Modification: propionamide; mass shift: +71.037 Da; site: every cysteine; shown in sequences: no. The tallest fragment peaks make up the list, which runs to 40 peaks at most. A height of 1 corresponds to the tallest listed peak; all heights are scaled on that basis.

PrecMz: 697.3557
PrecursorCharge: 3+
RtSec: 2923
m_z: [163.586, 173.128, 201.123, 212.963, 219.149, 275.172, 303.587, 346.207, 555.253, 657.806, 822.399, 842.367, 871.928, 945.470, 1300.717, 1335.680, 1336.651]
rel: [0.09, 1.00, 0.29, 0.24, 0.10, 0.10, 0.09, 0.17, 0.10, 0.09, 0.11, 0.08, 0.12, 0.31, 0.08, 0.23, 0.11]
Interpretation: TVFVGNHPVSETEAYIAQK (90%)
Modifications: none
Formula: C94H144N24O30
Theoretical neutral mass: 2089.0480 Da
Mass error: -1.3 ppm
Explained intensity: 71%
Bond coverage: 6 of 18
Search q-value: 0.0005
From protein: Phospholipid-transporting ATPase (ATP11C, A0AAA9RSX8)
Observed mass: 2089.045 Da
Order not fixed by the main ion series: T1-V2, G5-H7, P8-I16, Q18-K19
Annotation:
173.128  a2
945.470  y17 2+
201.123  b2
1335.680  y12
346.207  y3
871.928  y16 2+
822.399  y15 2+
275.172  y2

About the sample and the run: The sample material stems from Bos taurus. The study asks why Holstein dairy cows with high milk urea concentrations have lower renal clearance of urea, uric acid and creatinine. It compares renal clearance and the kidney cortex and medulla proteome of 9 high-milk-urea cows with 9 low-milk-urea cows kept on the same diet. Conditions of this sample: strain: German Holstein; material: kidney cortex and medulla; medium: total mixed ration, 15% crude protein. Protease used: trypsin. The instrument was Q Exactive HF.